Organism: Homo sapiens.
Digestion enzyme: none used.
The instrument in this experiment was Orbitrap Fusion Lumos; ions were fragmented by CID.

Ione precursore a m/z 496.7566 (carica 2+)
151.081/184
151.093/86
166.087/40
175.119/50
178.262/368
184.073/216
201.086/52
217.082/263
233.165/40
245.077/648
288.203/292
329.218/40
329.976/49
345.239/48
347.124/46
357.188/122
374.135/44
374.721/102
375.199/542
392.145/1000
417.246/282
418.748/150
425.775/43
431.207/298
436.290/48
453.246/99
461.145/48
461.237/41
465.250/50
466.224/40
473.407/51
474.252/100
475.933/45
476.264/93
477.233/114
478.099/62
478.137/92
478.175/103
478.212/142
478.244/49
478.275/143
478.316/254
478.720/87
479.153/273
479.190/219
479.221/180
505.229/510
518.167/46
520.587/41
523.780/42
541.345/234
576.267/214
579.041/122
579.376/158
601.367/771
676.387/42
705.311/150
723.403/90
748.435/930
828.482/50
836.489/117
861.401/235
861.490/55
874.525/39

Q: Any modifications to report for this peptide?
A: Nope.

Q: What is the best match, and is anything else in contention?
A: DEFIAERL (0.99)

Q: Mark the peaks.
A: 201.086 AE internal, 217.082 a2, 245.077 b2, 288.203 y2, 357.188 AER internal, 374.135 b3-H2O, 374.721 y6++, 392.145 b3, 417.246 y3, 431.207 b7++, 461.237 EFIA internal, 477.233 a4, 505.229 b4, 576.267 b5, 601.367 y5, 705.311 b6, 748.435 y6

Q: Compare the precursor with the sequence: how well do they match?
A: Theoretical m/z 496.7560; mass error +1.2 ppm.

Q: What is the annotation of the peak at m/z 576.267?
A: The signal at m/z 576.267 corresponds to b5, namely the first 5 residues (DEFIA), charge 1+.

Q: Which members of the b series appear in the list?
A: b2, b3, b4, b5, b6 and b7.

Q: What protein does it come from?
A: Ral GTPase-activating protein subunit alpha-1 (RALGAPA1, Q6GYQ0), residues 840 to 847.